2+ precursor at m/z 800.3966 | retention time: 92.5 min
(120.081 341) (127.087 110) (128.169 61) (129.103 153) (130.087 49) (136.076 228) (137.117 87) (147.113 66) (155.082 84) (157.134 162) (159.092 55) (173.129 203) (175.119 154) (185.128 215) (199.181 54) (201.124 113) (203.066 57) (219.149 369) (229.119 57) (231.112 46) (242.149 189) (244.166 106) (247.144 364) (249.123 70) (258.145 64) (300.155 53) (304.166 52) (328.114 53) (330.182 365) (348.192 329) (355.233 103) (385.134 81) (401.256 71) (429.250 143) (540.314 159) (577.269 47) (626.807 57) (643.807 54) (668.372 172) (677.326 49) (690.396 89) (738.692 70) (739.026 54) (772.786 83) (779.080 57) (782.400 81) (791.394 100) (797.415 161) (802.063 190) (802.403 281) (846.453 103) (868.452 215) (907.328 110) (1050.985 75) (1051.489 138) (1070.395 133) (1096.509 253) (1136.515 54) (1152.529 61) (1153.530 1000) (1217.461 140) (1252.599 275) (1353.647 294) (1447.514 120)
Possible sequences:
1. VFTVGC(nem)AEQGQLGR(+10), probability 99%
Modifications: N-ethylmaleimide on C6 and a heavy SILAC label on R14 | Bonds covered: 11 of 13 | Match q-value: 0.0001 | Species: Drosophila melanogaster | Measured neutral mass: 1598.779 Da
Fragment assignments:
  120.081 imm F
  173.129 int. TV-CO
  185.128 y1
  201.124 int. TV
  219.149 a2
  231.112 int. FT-H2O
  242.149 y2
  247.144 b2
  249.123 int. FT
  258.145 int. TVG
  330.182 b3-H2O
  348.192 b3
  355.233 y3
  429.250 b4-H2O
  540.314 y5
  577.269 y10^2
  626.807 y11^2
  668.372 y6
  677.326 y12^2
  791.394 parent-H2O^2
  797.415 y7
  868.452 y8
  1096.509 y9
  1153.530 y10
  1252.599 y11
  1353.647 y12

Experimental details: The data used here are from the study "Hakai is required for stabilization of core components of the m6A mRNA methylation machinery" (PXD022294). This sample is of Drosophila melanogaster origin. The study asks how the E3 ubiquitin ligase Hakai contributes to the m6A mRNA methyltransferase complex in Drosophila S2R+ cells. Proteome analyses compared Hakai-depleted cells with lacZ dsRNA control cells using SILAC forward and reverse label swaps, and label-free proteomes were acquired for control knockdowns. Sample details: strain: S2R+; material: cells; silac mix: Hakai knockdown (heavy) vs lacZ control knockdown (light), forward. The protease used was trypsin. Spectra from Q Exactive Plus, fragmentation method HCD.